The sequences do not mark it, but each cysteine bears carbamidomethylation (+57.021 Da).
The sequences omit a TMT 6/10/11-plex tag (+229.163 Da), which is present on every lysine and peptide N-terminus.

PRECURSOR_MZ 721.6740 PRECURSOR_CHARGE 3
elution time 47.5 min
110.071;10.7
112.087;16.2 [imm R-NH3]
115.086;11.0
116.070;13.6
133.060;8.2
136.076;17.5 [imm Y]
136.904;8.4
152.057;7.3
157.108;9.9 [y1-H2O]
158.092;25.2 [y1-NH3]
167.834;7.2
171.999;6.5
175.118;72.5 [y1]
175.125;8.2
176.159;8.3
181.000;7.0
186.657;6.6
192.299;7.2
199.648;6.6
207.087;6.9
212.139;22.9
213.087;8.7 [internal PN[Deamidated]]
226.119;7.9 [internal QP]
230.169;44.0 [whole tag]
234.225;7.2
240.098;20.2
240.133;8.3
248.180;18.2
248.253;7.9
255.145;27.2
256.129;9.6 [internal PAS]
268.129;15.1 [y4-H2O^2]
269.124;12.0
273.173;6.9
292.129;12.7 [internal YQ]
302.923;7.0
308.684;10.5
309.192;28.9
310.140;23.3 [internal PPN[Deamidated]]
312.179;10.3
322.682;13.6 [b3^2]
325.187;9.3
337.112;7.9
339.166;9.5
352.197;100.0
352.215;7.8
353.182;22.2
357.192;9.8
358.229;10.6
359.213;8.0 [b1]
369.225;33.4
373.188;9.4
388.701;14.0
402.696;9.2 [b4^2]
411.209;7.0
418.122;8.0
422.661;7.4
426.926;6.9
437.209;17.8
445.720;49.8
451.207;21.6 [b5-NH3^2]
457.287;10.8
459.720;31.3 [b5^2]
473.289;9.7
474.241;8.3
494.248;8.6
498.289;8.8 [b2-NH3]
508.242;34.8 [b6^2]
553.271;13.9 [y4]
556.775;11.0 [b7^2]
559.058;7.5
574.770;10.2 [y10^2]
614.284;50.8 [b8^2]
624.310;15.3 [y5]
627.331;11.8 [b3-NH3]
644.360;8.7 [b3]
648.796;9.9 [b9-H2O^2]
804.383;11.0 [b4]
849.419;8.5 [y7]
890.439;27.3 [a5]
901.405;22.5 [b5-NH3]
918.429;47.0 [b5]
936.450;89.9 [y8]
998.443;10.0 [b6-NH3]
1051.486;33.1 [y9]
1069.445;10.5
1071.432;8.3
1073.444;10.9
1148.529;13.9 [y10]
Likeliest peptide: ERECNPPN[Deamidated]SQPASYQR (prob. 99%)
Precursor error: -0.6 ppm; Explained intensity: 52%; Bond coverage: 11 of 15; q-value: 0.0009; Species: Homo sapiens; Precursor neutral mass: 2162.000 Da

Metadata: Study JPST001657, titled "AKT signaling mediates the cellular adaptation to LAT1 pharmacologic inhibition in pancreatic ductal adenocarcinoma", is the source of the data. The material is from Homo sapiens. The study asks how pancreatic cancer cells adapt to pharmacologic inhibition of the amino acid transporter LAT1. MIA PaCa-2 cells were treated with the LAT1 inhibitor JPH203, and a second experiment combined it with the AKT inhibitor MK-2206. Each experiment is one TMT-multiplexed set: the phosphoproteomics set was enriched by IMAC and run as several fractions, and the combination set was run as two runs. Sample conditions: strain: MIA PaCa-2; material: cells. Protease: trypsin. Run on Q Exactive.